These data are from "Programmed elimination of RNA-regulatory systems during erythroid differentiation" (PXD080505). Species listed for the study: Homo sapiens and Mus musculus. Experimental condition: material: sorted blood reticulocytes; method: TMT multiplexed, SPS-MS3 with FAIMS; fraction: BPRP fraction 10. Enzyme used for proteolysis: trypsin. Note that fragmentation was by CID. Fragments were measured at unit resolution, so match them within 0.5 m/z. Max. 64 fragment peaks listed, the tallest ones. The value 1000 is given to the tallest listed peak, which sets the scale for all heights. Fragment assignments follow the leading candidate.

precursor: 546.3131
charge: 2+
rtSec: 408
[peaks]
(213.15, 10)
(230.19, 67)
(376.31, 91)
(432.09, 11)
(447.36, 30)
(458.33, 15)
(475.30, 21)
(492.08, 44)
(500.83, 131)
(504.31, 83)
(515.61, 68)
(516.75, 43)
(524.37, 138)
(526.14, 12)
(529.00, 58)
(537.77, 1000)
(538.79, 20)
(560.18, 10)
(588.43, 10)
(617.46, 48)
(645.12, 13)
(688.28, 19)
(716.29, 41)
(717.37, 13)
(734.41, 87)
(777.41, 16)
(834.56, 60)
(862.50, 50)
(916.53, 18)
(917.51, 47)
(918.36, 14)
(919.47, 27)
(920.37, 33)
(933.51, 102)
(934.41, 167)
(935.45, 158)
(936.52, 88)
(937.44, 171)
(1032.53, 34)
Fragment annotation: {"y_1 +K(tmt)": 376.31, "y_2 +A": 447.36, "y_3 +G": 504.31, "y_4 +I": 617.46, "y_6 +GC(cam)": 834.56, "b_4": 475.30, "b_7 +IGA": 716.29, "y_7-H2O": 917.51, "a_2": 230.19, "parent-H2O++": 537.77, "b_7 M+1": 717.37, "y_7-H2O M+1": 918.36}
Proposed peptides: {"RTGC(cam)IGAK(tmt)": 0.99}
Mods: carbamidomethylation on C4 and a TMT 6/10/11-plex tag on K8
Monoisotopic mass: 1090.6120 Da
Mass error: -0.3 ppm
Matched intensity: 49%
Cleavages seen: 5 of 7
Source protein: Large ribosomal subunit protein uL5 (RPL11, P62913)
Residues: 147-154
Observed mass: 1090.612 Da
Order not shown by the fragments: R1-T2, G3-C4